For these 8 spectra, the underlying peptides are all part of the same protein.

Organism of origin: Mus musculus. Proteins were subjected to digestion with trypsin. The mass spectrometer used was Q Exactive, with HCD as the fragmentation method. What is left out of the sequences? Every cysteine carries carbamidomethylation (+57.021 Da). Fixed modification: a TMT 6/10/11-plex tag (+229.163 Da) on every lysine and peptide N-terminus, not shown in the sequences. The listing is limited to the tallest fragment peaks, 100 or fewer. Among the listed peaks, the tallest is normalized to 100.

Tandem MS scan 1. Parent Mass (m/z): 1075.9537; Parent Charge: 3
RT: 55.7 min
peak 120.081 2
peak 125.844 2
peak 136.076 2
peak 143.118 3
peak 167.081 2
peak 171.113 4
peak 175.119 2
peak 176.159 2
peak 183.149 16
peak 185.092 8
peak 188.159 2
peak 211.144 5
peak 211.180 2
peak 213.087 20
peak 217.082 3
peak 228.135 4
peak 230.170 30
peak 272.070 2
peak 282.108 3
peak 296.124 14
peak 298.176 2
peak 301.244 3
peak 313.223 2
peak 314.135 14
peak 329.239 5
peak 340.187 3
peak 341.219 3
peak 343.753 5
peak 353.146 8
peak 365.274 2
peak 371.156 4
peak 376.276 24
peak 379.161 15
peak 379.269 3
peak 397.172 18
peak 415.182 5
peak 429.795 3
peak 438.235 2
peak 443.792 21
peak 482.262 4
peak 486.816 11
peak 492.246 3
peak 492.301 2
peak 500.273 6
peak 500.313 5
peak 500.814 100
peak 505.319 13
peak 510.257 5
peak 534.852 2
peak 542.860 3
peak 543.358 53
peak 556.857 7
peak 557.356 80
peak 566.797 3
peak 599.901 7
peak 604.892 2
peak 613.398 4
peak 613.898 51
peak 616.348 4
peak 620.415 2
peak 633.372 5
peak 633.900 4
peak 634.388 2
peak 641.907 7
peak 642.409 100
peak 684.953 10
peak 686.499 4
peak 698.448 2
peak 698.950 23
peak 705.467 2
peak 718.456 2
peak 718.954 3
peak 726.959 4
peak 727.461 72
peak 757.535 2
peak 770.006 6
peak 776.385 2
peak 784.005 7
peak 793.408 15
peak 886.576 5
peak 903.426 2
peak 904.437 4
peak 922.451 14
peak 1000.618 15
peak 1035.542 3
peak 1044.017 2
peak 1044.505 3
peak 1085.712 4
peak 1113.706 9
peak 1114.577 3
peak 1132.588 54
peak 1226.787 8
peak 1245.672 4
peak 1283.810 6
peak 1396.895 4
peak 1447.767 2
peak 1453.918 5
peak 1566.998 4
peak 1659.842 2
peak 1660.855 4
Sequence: VKAENIIGLGLPDTTIPIECQEK (prob. 99%)
Ion assignments:
143.118	internal IG-CO
171.113	internal IG
183.149	internal LP-CO
185.092	internal PD-CO
211.144	internal LP
213.087	internal PD
217.082	internal DT
228.135	internal NI
230.170	intact tag
296.124	internal PDT-H2O
301.244	a1
314.135	internal PDT
329.239	b1
340.187	internal PIE
341.219	internal NII
343.753	b2++
376.276	y1
379.269	b3++
415.182	internal PDTT
443.792	b4++
492.301	b5-NH3++
500.814	b5++
505.319	y2
557.356	b6++
566.797	y7++
604.892	b7-H2O++
613.898	b7++
616.348	y3-NH3
633.372	y3
633.900	b8-NH3++
642.409	b8++
686.499	b2
698.950	b9++
718.456	b10-H2O++
718.954	b10-NH3++
727.461	b10++
757.535	b3
776.385	y4-NH3
784.005	b11++
793.408	y4
886.576	b4
904.437	y5-H2O
922.451	y5
1000.618	b5
1035.542	y6
1085.712	a6
1113.706	b6
1114.577	y7-H2O
1132.588	y7
1226.787	b7
1245.672	y8
1283.810	b8
1396.895	b9
1447.767	y10
1453.918	b10
1566.998	b11
1659.842	y12
1660.855	y12 iso1

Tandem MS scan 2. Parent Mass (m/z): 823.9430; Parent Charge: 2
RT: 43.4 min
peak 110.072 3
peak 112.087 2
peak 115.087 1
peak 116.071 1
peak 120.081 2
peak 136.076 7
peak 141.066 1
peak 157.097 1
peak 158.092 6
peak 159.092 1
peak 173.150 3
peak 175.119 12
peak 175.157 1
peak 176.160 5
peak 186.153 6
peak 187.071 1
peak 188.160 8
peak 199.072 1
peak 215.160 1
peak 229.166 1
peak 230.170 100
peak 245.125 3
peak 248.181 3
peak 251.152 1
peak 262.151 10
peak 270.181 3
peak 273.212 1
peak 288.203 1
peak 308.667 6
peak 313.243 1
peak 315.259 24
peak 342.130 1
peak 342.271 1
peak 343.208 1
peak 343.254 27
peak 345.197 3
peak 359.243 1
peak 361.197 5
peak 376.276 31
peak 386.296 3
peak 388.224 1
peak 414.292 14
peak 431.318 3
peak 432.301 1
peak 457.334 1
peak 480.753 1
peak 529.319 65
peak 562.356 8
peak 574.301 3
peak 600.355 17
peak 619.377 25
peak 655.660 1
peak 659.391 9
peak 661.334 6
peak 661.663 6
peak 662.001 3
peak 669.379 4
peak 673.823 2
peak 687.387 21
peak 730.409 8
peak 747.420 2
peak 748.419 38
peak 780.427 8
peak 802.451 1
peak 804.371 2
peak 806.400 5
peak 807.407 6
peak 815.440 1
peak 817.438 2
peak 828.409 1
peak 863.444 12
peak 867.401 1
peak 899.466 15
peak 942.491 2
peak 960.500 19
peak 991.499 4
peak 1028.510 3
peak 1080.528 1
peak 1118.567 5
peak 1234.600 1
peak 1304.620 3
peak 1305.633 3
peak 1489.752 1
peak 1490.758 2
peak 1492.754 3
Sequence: IADASPDEGWK (prob. 99%)
Ion assignments:
159.092	imm. W
187.071	internal AD
230.170	intact tag
315.259	a1
342.130	internal PDE
343.254	b1
376.276	y1
386.296	a2
414.292	b2
480.753	y6++
529.319	b3
562.356	y2
600.355	b4
619.377	y3
659.391	a5
669.379	b5-H2O
687.387	b5
730.409	y4-H2O
748.419	y4
863.444	y5
899.466	b7
942.491	y6-H2O
960.500	y6
1028.510	b8
1118.567	y8
1304.620	y10
1305.633	y10 iso1

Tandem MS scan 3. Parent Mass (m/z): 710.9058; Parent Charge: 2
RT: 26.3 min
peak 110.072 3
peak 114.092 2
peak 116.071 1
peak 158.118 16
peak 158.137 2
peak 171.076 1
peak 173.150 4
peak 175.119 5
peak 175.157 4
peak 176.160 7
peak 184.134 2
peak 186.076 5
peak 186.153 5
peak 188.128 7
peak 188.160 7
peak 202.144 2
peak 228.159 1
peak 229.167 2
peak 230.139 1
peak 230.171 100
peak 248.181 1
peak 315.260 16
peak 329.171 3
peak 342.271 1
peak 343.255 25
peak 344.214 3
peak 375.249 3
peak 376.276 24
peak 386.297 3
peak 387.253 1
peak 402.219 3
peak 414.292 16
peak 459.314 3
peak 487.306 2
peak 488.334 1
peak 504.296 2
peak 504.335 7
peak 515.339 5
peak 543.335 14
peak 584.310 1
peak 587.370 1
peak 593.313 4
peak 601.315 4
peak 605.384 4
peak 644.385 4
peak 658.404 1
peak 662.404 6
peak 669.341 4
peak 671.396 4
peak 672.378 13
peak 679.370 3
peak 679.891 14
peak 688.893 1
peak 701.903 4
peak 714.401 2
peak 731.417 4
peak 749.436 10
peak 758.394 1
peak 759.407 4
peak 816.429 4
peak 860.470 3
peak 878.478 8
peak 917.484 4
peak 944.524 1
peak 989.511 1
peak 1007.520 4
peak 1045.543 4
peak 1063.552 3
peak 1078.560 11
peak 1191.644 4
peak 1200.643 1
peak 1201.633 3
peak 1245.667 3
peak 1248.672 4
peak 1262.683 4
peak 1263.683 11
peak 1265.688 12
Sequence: LAEESGTQK (prob. 99%)
Ion assignments:
230.171	intact tag
315.260	a1
343.255	b1
376.276	y1
386.297	a2
414.292	b2
487.306	y2-NH3
504.335	y2
515.339	a3
543.335	b3
587.370	y3-H2O
605.384	y3
644.385	a4
662.404	y4
672.378	b4
701.903	prec-H2O++
731.417	a5
749.436	y5
759.407	b5
816.429	b6
860.470	y6-H2O
878.478	y6
917.484	b7
989.511	y7-H2O
1007.520	y7
1045.543	b8
1078.560	y8

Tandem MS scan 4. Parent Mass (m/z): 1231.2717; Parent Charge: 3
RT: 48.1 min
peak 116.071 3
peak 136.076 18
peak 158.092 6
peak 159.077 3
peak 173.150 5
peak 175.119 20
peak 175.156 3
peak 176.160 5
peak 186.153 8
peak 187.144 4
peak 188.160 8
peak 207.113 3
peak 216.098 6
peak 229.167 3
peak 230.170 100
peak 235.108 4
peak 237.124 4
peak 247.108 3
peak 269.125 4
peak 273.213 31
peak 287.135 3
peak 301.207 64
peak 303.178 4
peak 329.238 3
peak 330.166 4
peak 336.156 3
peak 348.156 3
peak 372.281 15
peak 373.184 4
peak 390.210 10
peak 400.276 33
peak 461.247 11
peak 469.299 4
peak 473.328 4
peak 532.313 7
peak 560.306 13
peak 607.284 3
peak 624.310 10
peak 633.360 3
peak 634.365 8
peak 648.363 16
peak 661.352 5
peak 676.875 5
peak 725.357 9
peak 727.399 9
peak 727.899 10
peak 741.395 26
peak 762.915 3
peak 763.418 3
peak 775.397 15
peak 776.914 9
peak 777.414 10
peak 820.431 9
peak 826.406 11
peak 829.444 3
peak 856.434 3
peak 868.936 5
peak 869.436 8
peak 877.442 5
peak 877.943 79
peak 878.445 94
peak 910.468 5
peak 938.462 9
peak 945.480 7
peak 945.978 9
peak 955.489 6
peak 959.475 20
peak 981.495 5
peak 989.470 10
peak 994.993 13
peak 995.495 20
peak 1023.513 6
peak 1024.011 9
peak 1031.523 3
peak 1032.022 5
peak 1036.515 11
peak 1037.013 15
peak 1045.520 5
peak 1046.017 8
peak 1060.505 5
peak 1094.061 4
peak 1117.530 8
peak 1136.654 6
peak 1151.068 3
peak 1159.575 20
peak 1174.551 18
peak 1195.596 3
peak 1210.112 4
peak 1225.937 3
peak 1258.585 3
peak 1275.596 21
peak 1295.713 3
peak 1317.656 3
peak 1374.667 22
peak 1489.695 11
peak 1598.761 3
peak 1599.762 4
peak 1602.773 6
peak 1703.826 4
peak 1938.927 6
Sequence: AVCTNYKGEASDYATLDVTGGAYTTYASQR (prob. 99%)
Ion assignments:
136.076	imm. Y
158.092	y1-NH3
159.077	internal AS
175.119	y1
207.113	internal YA-CO
216.098	internal TN
230.170	intact tag
235.108	internal YA
269.125	internal ASQ-H2O
273.213	a1
287.135	internal ASQ
301.207	b1
303.178	y2
330.166	internal TLD
336.156	internal YAT
372.281	a2
373.184	y3-NH3
390.210	y3
400.276	b2
461.247	y4
532.313	a3
560.306	b3
607.284	y5-NH3
624.310	y5
633.360	a4
648.363	b7++
661.352	b4
676.875	b8++
725.357	y6
741.395	b9++
775.397	b5
776.914	b10++
777.414	b10++ iso1
820.431	b11++
826.406	y7
868.936	b12-H2O++
869.436	b12-NH3++
877.943	b12++
878.445	b12++ iso1
910.468	a6
938.462	b6
959.475	b13++
989.470	y8
994.993	b14++
995.495	b14++ iso1
1036.515	b15-H2O++
1037.013	b15-NH3++
1045.520	b15++
1046.017	b15++ iso1
1060.505	y9
1117.530	y10
1151.068	b17-NH3++
1159.575	b17++
1174.551	y11
1275.596	y12
1295.713	b7
1374.667	y13
1489.695	y14
1602.773	y15
1703.826	y16

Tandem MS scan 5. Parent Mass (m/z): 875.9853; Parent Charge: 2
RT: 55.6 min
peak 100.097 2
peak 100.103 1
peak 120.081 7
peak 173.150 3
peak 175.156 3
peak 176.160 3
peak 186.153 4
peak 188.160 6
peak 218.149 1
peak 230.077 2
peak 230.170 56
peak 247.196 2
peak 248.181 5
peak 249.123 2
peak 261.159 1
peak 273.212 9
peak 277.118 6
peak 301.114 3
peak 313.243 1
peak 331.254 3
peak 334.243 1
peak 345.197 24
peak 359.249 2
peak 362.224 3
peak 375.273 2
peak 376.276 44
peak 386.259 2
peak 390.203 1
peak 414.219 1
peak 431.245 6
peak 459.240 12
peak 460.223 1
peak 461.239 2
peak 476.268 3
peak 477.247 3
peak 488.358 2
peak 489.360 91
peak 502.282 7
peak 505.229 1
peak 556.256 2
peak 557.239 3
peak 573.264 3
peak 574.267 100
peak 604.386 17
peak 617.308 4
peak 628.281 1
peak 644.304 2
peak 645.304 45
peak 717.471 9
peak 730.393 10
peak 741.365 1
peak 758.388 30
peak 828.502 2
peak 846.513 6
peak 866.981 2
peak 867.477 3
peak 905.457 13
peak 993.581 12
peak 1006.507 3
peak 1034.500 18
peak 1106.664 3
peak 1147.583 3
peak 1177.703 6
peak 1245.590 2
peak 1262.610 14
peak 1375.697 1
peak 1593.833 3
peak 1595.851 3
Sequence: DNDAIFEIDIK (prob. 99%)
Ion assignments:
120.081	imm. F
230.077	internal ND
230.170	intact tag
249.123	internal FE-CO
261.159	internal IF
277.118	internal FE
301.114	internal NDA
345.197	b1
359.249	y1-NH3
376.276	y1
390.203	internal IFE
431.245	a2
459.240	b2
461.239	internal AIFE
489.360	y2
505.229	internal FEID
556.256	b3-H2O
557.239	b3-NH3
574.267	b3
604.386	y3
617.308	a4
628.281	b4-NH3
645.304	b4
717.471	y4
730.393	a5
741.365	b5-NH3
758.388	b5
828.502	y5-H2O
846.513	y5
866.981	prec-H2O++
867.477	prec-NH3++
905.457	b6
993.581	y6
1006.507	a7
1034.500	b7
1106.664	y7
1147.583	b8
1177.703	y8
1245.590	b9-NH3
1262.610	b9
1375.697	b10

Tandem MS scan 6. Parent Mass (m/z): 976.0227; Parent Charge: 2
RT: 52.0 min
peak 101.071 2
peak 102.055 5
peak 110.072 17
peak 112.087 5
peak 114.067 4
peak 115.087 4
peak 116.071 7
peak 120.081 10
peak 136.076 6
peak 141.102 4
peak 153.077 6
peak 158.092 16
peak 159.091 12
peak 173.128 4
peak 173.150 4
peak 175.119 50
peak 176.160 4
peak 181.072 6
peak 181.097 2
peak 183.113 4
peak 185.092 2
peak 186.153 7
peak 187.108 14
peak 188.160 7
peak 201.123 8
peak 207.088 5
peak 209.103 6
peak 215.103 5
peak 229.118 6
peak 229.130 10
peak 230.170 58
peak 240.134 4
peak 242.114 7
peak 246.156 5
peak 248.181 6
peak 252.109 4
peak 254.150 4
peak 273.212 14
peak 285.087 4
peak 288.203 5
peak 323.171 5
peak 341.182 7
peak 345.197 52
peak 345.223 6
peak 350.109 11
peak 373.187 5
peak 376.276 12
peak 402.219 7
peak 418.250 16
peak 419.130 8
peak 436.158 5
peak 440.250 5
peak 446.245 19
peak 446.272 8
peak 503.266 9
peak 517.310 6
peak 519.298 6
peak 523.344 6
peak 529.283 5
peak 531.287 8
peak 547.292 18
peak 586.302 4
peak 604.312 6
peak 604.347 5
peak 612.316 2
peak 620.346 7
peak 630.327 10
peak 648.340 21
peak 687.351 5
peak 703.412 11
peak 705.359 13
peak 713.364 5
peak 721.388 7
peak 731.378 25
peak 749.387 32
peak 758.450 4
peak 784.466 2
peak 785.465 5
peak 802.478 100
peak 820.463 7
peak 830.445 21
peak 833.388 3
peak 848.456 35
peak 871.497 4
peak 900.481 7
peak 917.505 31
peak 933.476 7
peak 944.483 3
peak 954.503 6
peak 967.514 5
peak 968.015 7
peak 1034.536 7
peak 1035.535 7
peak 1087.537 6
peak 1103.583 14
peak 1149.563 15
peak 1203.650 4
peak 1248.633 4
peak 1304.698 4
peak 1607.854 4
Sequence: DTTTTVWDVVSATVAR (prob. 99%)
Ion assignments:
112.087	imm. R-NH3
158.092	y1-NH3
159.091	imm. W
173.128	internal TV-CO
175.119	y1
183.113	internal TV-H2O
187.108	internal VS
201.123	internal TV
215.103	internal DV
229.130	y2-NH3
230.170	intact tag
246.156	y2
345.197	b1
345.223	y3
418.250	a2
446.245	b2
446.272	y4
517.310	y5
519.298	a3
529.283	b3-H2O
547.292	b3
604.347	y6
620.346	a4
630.327	b4-H2O
648.340	b4
703.412	y7
721.388	a5
731.378	b5-H2O
749.387	b5
784.466	y8-H2O
802.478	y8
820.463	a6
830.445	b6-H2O
848.456	b6
900.481	y9-NH3
917.505	y9
967.514	prec-NH3++
968.015	prec-NH3++ iso1
1034.536	b7
1035.535	b7 iso1
1103.583	y10
1149.563	b8
1248.633	b9

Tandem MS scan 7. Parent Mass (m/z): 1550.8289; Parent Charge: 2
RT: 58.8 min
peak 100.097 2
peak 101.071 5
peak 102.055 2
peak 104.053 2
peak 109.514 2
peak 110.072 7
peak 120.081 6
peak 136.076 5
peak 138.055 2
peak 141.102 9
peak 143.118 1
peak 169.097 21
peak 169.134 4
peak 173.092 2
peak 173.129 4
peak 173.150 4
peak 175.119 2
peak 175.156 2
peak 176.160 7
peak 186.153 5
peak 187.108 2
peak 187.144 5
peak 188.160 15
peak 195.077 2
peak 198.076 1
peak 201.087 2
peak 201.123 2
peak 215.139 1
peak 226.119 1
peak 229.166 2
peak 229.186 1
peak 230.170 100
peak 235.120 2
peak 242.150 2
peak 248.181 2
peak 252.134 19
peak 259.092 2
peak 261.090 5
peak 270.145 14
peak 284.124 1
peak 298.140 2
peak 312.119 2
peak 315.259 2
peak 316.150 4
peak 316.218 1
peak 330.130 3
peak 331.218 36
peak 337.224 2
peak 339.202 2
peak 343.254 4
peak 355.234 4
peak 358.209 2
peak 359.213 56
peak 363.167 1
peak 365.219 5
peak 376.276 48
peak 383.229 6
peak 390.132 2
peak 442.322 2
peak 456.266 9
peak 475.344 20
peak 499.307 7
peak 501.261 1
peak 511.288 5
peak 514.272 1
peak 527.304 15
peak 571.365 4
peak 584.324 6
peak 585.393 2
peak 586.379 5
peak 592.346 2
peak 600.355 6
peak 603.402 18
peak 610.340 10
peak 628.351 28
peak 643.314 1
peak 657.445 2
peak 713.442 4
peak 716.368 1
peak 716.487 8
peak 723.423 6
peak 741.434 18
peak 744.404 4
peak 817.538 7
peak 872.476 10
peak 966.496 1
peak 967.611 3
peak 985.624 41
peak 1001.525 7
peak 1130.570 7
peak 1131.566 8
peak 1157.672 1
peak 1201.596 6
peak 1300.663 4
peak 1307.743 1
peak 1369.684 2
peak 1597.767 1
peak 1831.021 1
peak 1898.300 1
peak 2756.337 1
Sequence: EPATIMEEAVSIDVTQGDPATLQVK (prob. 99%)
Ion assignments:
101.071	imm. Q
102.055	imm. E
104.053	imm. M
141.102	internal PA-CO
169.097	internal PA
173.092	internal AT
173.129	internal SI-CO
187.108	internal VS
187.144	internal TI-CO
201.087	internal EA
201.123	internal SI
215.139	internal TI
230.170	intact tag
242.150	internal LQ
252.134	internal PAT-H2O
259.092	internal EE
261.090	internal ME
270.145	internal PAT
284.124	internal DPA
298.140	internal SID-H2O
312.119	internal EEA-H2O
316.150	internal SID
330.130	internal EEA
331.218	a1
359.213	b1
376.276	y1
383.229	internal PATI
390.132	internal MEE
456.266	b2
475.344	y2
499.307	a3
511.288	internal PATLQ
514.272	internal PATIM
527.304	b3
585.393	y3-H2O
586.379	y3-NH3
600.355	a4
603.402	y3
610.340	b4-H2O
628.351	b4
643.314	internal PATIME
713.442	a5
716.487	y4
723.423	b5-H2O
741.434	b5
817.538	y5
872.476	b6
967.611	y7-H2O
985.624	y7
1001.525	b7
1130.570	b8
1131.566	b8 iso1
1157.672	y9
1201.596	b9
1300.663	b10
1369.684	b11-H2O

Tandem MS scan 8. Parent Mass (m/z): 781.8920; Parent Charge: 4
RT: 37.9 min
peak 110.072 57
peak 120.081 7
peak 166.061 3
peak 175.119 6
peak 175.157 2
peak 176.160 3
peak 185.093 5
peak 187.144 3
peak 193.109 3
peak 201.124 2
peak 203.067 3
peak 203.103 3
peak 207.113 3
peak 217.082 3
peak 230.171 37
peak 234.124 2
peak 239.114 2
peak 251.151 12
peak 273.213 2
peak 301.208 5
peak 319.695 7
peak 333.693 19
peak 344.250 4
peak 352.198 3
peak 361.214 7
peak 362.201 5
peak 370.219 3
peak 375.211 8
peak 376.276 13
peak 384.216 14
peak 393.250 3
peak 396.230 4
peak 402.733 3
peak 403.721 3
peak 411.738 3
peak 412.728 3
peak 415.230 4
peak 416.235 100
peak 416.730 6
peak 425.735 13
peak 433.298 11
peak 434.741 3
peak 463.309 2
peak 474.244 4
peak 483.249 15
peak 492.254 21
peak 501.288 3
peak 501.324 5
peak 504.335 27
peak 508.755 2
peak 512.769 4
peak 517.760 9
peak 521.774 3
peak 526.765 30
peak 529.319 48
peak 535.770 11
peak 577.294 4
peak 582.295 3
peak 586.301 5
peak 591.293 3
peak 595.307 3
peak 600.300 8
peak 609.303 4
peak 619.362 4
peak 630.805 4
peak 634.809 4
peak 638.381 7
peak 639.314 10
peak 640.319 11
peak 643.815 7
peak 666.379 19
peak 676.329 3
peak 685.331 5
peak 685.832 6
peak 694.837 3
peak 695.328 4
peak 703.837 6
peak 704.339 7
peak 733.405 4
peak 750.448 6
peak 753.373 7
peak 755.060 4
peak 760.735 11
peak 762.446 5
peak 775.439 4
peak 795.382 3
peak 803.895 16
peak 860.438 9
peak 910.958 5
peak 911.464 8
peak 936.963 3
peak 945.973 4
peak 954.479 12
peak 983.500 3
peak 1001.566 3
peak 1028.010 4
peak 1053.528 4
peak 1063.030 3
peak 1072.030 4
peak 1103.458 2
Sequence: ADIHTTDSFSTLTVENCNRNDAGK (prob. 99%)
Ion assignments:
110.072	imm. H
120.081	imm. F
185.093	internal TT-H2O
201.124	internal TV
203.067	internal DS
203.103	internal TT
217.082	internal TD
230.171	intact tag
239.114	internal HT
251.151	internal IH
273.213	a1
301.208	b1
333.693	b4++
352.198	internal IHT
375.211	b5-H2O++
376.276	y1
384.216	b5++
416.235	b2
425.735	b6-H2O++
433.298	y2
434.741	b6++
483.249	b7-H2O++
492.254	b7++
501.324	a3
504.335	y3
526.765	b8-H2O++
529.319	b3
535.770	b8++
582.295	y8++
600.300	b9-H2O++
609.303	b9++
619.362	y4
630.805	y9-NH3++
638.381	a4
639.314	y9++
643.815	b10-H2O++
666.379	b4
694.837	y10-H2O++
695.328	y10-NH3++
703.837	y10++
704.339	y10++ iso1
733.405	y5
753.373	y11++
795.382	y12-NH3++
803.895	y12++
860.438	y13++
910.958	y14++
911.464	y14++ iso1
954.479	y15++
983.500	b7
1028.010	y16++

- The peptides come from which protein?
  Titin (Ttn, A2ASS6).